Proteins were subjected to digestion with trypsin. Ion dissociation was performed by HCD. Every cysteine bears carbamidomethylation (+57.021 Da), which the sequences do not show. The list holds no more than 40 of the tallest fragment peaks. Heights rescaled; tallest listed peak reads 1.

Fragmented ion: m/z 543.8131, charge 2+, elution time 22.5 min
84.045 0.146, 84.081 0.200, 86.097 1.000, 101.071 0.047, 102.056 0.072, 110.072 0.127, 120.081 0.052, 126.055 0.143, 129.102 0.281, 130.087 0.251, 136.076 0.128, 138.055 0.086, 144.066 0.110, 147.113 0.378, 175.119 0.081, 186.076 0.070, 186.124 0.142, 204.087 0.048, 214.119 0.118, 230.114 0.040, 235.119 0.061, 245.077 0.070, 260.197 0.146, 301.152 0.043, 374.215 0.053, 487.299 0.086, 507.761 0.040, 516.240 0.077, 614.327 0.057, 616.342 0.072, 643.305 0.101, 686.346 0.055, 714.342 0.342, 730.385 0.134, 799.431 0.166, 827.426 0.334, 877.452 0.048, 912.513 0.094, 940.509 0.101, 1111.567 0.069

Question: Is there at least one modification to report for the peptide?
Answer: Negative.

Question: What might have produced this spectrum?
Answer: REEEVALLK
P(correct): 99%

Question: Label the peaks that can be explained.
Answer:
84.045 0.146 [immonium E-H2O], 84.081 0.200 [immonium K-NH3], 86.097 1.000 [immonium L/I], 101.071 0.047 [none], 102.056 0.072 [immonium E], 110.072 0.127 [none], 120.081 0.052 [none], 126.055 0.143 [none], 129.102 0.281 [y_1-H2O], 130.087 0.251 [y_1-NH3], 136.076 0.128 [none], 138.055 0.086 [none], 144.066 0.110 [none], 147.113 0.378 [y_1], 175.119 0.081 [none], 186.076 0.070 [none], 186.124 0.142 [none], 204.087 0.048 [none], 214.119 0.118 [none], 230.114 0.040 [none], 235.119 0.061 [none], 245.077 0.070 [none], 260.197 0.146 [y_2], 301.152 0.043 [none], 374.215 0.053 [none], 487.299 0.086 [none], 507.761 0.040 [none], 516.240 0.077 [none], 614.327 0.057 [none], 616.342 0.072 [none], 643.305 0.101 [b_5], 686.346 0.055 [a_6], 714.342 0.342 [b_6], 730.385 0.134 [none], 799.431 0.166 [a_7], 827.426 0.334 [b_7], 877.452 0.048 [none], 912.513 0.094 [y_8-H2O], 940.509 0.101 [b_8], 1111.567 0.069 [none]

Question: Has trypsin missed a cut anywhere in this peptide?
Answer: 1 skipped, after R1.

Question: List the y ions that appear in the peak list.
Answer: y1 and y2.